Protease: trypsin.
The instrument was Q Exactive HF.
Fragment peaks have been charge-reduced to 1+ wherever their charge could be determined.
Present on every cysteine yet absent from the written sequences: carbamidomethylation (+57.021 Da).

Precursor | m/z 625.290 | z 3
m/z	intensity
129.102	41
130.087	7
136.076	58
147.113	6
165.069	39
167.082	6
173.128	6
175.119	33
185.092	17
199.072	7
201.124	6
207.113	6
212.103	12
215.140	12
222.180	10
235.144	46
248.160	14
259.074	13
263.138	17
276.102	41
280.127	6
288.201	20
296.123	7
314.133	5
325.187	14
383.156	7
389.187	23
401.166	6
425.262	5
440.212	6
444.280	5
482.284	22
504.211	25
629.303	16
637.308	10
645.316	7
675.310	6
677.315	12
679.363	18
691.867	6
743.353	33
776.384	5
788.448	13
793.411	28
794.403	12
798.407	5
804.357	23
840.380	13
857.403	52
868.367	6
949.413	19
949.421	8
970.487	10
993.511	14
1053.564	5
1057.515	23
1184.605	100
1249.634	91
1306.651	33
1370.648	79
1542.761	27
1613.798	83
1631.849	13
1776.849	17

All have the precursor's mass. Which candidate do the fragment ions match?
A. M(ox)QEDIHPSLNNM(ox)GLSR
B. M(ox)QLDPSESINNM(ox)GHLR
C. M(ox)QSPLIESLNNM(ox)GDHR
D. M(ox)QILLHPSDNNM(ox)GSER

Answer: B, M(ox)QLDPSESINNM(ox)GHLR. Ion types: b and y; matched: 2 for A, 13 for B, 2 for C and 4 for D.

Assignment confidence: 0.99
Ions assigned:
mz,ion
175.119,y1
288.201,y2
425.262,y3
482.284,y4
743.353,y6
857.403,y7
970.487,y8
1057.515,y9
637.308,y11^2
1370.648,y12
276.102,b2
389.187,b3
504.211,b4
679.363,y6-64
793.411,y7-64
840.380,y7-17
1306.651,y12-64
677.315,y12-17^2
212.103,b2-64
259.074,b2-17
325.187,b3-64
440.212,b4-64
296.123,int PSE-18
314.133,int PSE
401.166,int PSES